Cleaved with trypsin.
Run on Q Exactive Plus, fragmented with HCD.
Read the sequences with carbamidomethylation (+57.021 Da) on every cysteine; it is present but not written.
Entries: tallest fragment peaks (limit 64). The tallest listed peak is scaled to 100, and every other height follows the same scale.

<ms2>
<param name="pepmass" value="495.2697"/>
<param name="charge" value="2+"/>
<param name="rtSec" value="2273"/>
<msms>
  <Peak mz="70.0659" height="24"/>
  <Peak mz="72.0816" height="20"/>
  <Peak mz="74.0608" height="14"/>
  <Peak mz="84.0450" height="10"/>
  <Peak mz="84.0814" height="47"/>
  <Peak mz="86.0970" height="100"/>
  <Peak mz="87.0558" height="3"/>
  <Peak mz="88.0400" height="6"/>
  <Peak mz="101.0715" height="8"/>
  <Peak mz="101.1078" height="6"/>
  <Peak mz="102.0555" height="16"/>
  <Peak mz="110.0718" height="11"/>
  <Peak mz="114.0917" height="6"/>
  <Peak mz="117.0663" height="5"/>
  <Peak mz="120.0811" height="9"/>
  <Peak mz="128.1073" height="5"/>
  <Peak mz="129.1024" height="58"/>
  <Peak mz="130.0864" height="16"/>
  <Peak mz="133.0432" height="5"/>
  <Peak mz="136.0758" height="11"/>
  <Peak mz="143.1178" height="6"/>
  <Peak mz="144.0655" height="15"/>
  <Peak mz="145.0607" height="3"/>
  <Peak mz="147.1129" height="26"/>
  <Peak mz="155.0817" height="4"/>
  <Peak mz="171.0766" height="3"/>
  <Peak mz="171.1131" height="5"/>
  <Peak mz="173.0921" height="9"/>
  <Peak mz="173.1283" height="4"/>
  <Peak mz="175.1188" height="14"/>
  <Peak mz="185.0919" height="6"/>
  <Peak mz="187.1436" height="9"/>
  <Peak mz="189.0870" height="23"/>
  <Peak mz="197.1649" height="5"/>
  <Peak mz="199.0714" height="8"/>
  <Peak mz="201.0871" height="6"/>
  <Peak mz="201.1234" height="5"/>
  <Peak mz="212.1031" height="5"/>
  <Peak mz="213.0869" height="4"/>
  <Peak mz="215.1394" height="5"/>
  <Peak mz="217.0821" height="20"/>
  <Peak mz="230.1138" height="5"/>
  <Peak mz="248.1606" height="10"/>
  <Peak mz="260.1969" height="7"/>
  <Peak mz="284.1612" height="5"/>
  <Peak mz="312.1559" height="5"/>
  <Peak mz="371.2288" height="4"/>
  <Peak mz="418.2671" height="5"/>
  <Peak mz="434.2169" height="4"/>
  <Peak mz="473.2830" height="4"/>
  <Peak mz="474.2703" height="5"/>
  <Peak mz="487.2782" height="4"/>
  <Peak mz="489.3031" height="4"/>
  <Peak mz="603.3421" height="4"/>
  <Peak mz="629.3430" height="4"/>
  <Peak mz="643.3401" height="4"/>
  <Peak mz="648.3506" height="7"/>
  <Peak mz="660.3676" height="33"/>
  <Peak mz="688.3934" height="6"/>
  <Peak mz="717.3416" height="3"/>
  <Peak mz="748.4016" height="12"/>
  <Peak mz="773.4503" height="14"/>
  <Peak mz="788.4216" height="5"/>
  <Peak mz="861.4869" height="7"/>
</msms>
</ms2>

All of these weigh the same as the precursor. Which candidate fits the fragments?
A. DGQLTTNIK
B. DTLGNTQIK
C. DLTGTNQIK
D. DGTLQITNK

Select B (DTLGNTQIK).

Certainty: 99%
Fragment assignments: 74.0608 = immonium T | 84.0450 = immonium Q-NH3 | 84.0814 = immonium K-NH3 | 86.0970 = immonium L/I | 87.0558 = immonium N | 88.0400 = a1 | 101.0715 = immonium Q | 101.1078 = immonium K | 129.1024 = y1-H2O | 130.0864 = y1-NH3 | 147.1129 = y1 | 189.0870 = a2 | 199.0714 = b2-H2O | 217.0821 = b2 | 260.1969 = y2 | 312.1559 = b3-H2O | 371.2288 = y3-NH3 | 489.3031 = y4 | 603.3421 = y5 | 643.3401 = y6-NH3 | 660.3676 = y6 | 773.4503 = y7
Probably mixed in: KICAVGITK, charge 2, m/z 495.30; its peaks: 248.1606 = y2 | 418.2671 = y4 | 629.3430 = b6 | 748.4016 = y7 | 861.4869 = y8